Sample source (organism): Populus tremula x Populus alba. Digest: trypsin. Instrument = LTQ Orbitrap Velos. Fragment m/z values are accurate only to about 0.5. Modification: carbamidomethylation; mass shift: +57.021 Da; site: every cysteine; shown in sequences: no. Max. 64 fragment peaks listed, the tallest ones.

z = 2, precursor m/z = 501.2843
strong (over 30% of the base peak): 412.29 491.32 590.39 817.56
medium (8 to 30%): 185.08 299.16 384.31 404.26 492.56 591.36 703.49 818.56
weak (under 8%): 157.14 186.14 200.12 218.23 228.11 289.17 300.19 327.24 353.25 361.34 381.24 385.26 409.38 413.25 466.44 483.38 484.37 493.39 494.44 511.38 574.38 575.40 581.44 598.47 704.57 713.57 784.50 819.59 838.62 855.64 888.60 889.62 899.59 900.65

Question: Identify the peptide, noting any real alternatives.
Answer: LANIVSDAAK
Probability correct: 0.99
Next best: none found

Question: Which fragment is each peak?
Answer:
ion	m/z
y2	218.23
y3	289.17
y4	404.26
y5	491.32
y6	590.39
y7	703.49
y8	817.56
y8++	409.38
y9	888.60
b2	185.08
b3	299.16
b4	412.29
b5	511.38
b6	598.47
b8	784.50
b9	855.64
y2-H2O	200.12
b6-NH3	581.44
a2	157.14
a4	384.31
a5	483.38
b4 M+1	413.25
y6 M+1	591.36
y7 M+1	704.57
y8 M+1	818.56
y9 M+1	889.62

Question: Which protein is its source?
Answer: Uncharacterized protein (D5086_025804, A0ACC4B060), residues 158 to 167.

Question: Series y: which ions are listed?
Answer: y2, y3, y4, y5, y6, y7, y8 and y9.

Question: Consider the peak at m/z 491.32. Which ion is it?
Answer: Ion: y5. m/z: 491.32. Corresponds to the last 5 residues (SDAAK), charge 1+.

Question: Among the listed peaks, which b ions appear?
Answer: b2, b3, b4, b5, b6, b8 and b9.